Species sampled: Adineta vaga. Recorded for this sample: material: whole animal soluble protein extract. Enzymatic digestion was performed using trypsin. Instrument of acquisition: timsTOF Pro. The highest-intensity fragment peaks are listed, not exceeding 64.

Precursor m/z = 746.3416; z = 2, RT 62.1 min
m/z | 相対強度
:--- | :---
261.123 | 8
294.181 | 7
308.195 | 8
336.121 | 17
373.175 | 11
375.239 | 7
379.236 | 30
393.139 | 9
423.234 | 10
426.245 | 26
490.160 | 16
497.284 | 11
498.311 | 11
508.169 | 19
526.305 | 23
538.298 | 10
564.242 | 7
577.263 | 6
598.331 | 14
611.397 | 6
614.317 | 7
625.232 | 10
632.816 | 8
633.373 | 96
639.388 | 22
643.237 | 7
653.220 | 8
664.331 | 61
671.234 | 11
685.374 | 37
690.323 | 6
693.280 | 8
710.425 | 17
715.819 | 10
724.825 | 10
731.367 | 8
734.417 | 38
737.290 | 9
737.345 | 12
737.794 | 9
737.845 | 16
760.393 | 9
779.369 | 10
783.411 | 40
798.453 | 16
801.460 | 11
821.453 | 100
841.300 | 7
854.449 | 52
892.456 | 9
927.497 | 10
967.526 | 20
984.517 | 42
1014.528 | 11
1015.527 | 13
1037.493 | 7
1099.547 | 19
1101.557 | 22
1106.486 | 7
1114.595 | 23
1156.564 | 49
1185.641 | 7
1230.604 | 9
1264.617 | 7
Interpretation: DGYGDYSTPLFTR
Assignment confidence: near certain
Also possible: none
Matched intensity: 41%
Bonds covered: 7 of 12
Observed mass: 1490.669 Da
Peak identities: 423.234 y3 | 633.373 y5 | 734.417 y6 | 821.453 y7 | 984.517 y8 | 1099.547 y9 | 1156.564 y10 | 336.121 b3 | 393.139 b4 | 508.169 b5 | 671.234 b6 | 490.160 b5-H2O | 653.220 b6-H2O | 841.300 b8-H2O | 643.237 a6 | 737.345 p-H2O(2+) | 737.845 p-H2O(2+) isotope